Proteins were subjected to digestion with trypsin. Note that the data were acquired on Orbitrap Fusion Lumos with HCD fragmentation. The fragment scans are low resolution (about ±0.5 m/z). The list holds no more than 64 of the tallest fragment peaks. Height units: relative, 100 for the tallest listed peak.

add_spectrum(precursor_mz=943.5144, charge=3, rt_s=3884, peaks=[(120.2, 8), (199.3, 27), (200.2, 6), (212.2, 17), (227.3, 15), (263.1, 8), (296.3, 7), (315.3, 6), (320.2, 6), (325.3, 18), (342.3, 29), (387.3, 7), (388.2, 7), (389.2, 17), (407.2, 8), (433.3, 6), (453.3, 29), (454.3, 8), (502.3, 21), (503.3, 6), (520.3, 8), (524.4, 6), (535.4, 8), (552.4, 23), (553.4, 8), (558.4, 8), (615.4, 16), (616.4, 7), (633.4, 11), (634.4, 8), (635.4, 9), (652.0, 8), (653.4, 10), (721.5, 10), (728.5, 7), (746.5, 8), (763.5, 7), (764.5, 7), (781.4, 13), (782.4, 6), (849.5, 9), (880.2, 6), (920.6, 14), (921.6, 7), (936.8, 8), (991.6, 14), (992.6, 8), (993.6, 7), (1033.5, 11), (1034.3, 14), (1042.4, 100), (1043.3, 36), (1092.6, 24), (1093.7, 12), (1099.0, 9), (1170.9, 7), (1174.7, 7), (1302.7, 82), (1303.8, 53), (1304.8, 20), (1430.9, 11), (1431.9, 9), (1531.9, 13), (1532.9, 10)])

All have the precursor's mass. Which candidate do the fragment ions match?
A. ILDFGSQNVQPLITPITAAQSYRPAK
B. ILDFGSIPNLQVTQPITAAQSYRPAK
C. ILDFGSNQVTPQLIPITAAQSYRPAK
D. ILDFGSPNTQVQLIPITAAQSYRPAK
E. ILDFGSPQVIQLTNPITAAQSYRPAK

Candidate B: ILDFGSIPNLQVTQPITAAQSYRPAK.

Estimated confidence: 99%
Annotation: 120.2: imm F; 199.3: a2; 227.3: b2; 315.3: y3; 325.3: b3-NH3; 342.3: b3; 453.3: y4-H2O; 615.4: b6-H2O; 633.4: b6; 652.0: y12^2; 721.5: y6; 728.5: b7-H2O; 746.5: b7; 849.5: y7; 880.2: y16^2; 920.6: y8; 921.6: y8 13C; 936.8: y17^2; 991.6: y9; 992.6: y9 13C; 1042.4: y19^2; 1092.6: y10; 1093.7: y10 13C; 1099.0: y20^2; 1302.7: y12; 1303.8: y12 13C; 1430.9: y13; 1431.9: y13 13C; 1531.9: y14; 1532.9: y14 13C